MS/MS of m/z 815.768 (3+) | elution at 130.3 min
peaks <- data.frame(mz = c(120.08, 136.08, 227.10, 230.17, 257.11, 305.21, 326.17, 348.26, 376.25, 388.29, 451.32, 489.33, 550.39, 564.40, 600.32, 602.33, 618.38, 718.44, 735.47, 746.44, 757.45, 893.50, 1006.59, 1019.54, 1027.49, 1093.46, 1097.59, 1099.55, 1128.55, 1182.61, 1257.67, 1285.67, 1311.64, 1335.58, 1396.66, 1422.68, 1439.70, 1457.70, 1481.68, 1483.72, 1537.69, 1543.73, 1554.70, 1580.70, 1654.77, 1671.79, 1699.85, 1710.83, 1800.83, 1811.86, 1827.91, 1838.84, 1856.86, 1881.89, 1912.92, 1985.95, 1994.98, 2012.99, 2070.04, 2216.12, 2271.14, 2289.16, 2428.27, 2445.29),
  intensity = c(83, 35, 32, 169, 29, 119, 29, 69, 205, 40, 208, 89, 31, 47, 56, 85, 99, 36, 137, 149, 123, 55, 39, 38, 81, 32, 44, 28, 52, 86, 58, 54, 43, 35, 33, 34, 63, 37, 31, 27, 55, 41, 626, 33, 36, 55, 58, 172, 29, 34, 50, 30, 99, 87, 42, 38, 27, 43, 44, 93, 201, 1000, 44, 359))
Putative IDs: {"(+304.21)-ALEQFLQEYFDGNLK(+304.21) with a sodium ion in place of a proton (+21.982 Da) (unlocalised)": "90%"}
Source protein: Protein disulfide-isomerase A3 (Pdia3, P27773)
Position in protein: 348-362
Taxon: Mus musculus
Neutral mass: 2444.282 Da
Peaks accounted for:
* 120.08 = imm(F)
* 136.08 = imm(Y)
* 305.21 = intact tag
* 348.26 = a1
* 376.25 = b1
* 451.32 = y1
* 489.33 = b2
* 564.40 = y2
* 618.38 = b3
* 718.44 = y4-NH3
* 735.47 = y4
* 746.44 = b4
* 893.50 = b5
* 1006.59 = b6
* 1019.54 = y6
* 1182.61 = y7
* 1311.64 = y8
* 1422.68 = y9-NH3
* 1439.70 = y9
* 1699.85 = y11
* 1710.83 = b11
* 1827.91 = y12
* 1881.89 = b13
* 1994.98 = b14
* 2070.04 = y14
* 2445.29 = precursor

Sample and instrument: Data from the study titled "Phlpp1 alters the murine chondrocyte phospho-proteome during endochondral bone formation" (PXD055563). Derived from Mus musculus. Conditions of this sample: material: chondrocytes; extract: total protein (unenriched); fraction: 01. Proteins were digested with trypsin. The measurements were made on Orbitrap Fusion Lumos.